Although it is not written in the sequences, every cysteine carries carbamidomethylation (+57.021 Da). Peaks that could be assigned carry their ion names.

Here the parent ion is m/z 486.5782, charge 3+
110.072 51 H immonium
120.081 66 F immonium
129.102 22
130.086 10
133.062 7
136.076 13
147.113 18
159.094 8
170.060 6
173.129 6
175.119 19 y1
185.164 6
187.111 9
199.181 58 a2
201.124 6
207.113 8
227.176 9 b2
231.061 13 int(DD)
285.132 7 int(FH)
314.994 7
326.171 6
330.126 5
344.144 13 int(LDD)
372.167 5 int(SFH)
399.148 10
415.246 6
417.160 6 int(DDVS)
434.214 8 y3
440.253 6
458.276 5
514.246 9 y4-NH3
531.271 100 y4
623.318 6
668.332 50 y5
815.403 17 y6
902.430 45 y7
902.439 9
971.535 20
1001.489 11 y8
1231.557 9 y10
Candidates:
- LLDDVSFHPCVR, probability 99%
Elemental formula: C64H100N18O19S | Monoisotopic mass: 1456.7133 Da | Mass error: -0.4 ppm | Intensity explained: 71% | Backbone bonds with an ion: 8 of 11 | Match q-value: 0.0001 | Protein match: AP-3 complex subunit mu-2 (Ap3m2, P53678) | Protein positions: 227-238 | Organism: Rattus norvegicus | Measured neutral mass: 1456.713 Da | Order not fixed by the main ion series: C10-V11

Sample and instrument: The sample comes from Rattus norvegicus. Recorded for this sample: material: primary hippocampal neurons, immunoprecipitate; time: 10 days in vitro. Digest: trypsin. Mass spectrometer used: Q Exactive HF-X. Fragment peaks have been charge-reduced to 1+ wherever their charge could be determined.